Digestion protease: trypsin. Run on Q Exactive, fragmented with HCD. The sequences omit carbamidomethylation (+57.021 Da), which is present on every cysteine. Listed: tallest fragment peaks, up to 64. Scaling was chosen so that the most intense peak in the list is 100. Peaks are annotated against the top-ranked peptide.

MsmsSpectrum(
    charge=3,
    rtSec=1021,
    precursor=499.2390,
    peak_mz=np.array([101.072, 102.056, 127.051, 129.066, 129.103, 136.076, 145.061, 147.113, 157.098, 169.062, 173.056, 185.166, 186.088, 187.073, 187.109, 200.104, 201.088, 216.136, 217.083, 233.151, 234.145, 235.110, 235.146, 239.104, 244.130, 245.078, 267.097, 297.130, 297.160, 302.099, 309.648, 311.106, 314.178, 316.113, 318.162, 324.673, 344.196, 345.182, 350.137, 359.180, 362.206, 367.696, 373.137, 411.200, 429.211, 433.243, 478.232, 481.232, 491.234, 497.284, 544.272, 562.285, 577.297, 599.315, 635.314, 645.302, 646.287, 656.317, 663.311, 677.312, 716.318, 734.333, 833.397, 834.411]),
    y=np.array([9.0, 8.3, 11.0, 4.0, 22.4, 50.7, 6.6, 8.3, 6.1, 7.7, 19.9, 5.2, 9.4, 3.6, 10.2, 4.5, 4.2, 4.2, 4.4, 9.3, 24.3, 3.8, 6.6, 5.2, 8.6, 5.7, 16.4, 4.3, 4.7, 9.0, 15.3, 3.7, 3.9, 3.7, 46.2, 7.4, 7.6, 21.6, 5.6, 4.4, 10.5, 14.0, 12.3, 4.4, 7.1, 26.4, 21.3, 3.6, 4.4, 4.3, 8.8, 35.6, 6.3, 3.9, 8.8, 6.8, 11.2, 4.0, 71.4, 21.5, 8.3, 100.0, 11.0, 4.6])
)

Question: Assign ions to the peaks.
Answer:
147.113	y(1)
234.145	y(2)
362.206	y(3)
433.243	y(4)
562.285	y(5)
677.312	y(6)
734.333	y(7)
833.397	y(8)
186.088	b(2)
429.211	b(4)
663.311	b(6)
129.103	y(1)-H2O
216.136	y(2)-H2O
344.196	y(3)-H2O
544.272	y(5)-H2O
716.318	y(7)-H2O
169.062	b(2)-NH3
297.160	b(3)-NH3
411.200	b(4)-H2O
645.302	b(6)-H2O
646.287	b(6)-NH3
635.314	a(6)
145.061	internal GD-CO
157.098	internal VG
173.056	internal GD
187.073	internal DA
200.104	internal AQ
201.088	internal EA
217.083	internal DE-CO
235.110	internal AY
244.130	internal KD
245.078	internal DE
302.099	internal GDE
316.113	internal DEA
350.137	internal DAY
373.137	internal GDEA
478.232	internal KDAY
101.072	Q immonium
102.056	E immonium
136.076	Y immonium

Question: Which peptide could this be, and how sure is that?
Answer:
* GQKDAYVGDEAQSK | 0.99